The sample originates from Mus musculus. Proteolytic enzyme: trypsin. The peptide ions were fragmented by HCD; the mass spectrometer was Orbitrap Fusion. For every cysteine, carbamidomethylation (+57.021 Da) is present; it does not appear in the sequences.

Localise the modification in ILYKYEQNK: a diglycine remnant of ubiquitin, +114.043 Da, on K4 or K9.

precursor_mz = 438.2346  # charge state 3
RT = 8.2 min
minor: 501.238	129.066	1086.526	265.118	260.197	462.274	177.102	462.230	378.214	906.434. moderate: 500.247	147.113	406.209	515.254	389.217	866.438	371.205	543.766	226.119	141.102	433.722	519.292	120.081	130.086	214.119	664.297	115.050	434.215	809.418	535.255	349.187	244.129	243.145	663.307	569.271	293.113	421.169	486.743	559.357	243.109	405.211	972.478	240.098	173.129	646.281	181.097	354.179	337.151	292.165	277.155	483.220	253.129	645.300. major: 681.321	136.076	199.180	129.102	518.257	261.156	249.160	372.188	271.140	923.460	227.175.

There is a fit between y1 at 147.113, y3 at 389.217 and y5 at 681.321 and K4, and none between y1 at 147.113, y3 at 389.217 and y5 at 681.321 and K9. The modified residue is K4: ILYK[GG]YEQNK.

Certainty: firm
Marked peaks:
y1-H2O: 129.102
y1-NH3: 130.086
immonium Y: 136.076
y1: 147.113
a2: 199.180
b2: 227.175
internal QN: 243.109
y2-H2O: 243.145
y2-NH3: 244.129
internal LY-CO: 249.160
y2: 261.156
internal YE-CO: 265.118
internal LY: 277.155
internal YE: 293.113
y3-H2O: 371.205
y3-NH3: 372.188
internal YK[GG]-CO: 378.214
y3: 389.217
internal YK[GG]: 406.209
internal YEQ: 421.169
y6²⁺: 462.230
y4-H2O: 500.247
y4: 518.257
internal LYK[GG]: 519.292
y7-NH3²⁺: 535.255
y7²⁺: 543.766
internal YK[GG]Y: 569.271
y5-H2O: 663.307
y5-NH3: 664.297
y5: 681.321
y6-NH3: 906.434
y6: 923.460
y7: 1086.526